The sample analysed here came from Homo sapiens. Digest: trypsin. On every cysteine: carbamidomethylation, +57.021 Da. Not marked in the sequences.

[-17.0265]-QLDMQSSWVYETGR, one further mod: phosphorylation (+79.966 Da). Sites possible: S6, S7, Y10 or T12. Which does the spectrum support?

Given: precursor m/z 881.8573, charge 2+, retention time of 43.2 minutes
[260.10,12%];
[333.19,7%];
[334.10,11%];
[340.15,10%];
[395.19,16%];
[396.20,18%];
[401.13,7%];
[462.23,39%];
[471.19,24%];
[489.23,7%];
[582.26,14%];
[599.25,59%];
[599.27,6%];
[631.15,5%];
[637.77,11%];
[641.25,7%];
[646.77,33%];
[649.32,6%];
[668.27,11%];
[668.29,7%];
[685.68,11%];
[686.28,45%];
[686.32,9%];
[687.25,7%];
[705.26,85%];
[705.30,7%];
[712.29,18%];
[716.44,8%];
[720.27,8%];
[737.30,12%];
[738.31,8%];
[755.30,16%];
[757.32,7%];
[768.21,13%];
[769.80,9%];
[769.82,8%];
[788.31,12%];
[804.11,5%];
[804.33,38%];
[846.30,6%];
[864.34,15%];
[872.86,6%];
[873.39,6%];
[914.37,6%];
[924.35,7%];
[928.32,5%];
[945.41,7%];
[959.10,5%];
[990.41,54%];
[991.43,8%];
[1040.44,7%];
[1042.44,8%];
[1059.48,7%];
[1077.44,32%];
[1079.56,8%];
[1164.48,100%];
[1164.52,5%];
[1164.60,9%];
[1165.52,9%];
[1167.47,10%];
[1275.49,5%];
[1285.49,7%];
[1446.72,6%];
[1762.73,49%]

Ion(s) y3 at 333.19 and y4 at 462.23: match for Y10, no match for T12. The evidence from y5 at 705.26, y6 at 804.33 and y7 at 990.41 fits Y10 and not S7. b6 at 686.28, y5 at 705.26 and y7 at 990.41 can be explained by Y10 but not by S6. Y10 carries the modification: [-17.0265]-QLDMQSSWVY[+79.9663]ETGR.

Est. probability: 0.99
Ions assigned:
333.19: y3
462.23: y4
705.26: y5
804.33: y6
990.41: y7
1077.44: y8
1164.48: y9
646.77: y10++
712.29: y11++
769.80: y12++
340.15: b3
471.19: b4
599.25: b5
686.28: b6
687.25: y5-H2O
637.77: y10-H2O++
668.27: b6-H2O
755.30: b7-H2O
1040.44: b9-H2O
872.86: p-H2O++
1762.73: p
260.10: MQ internal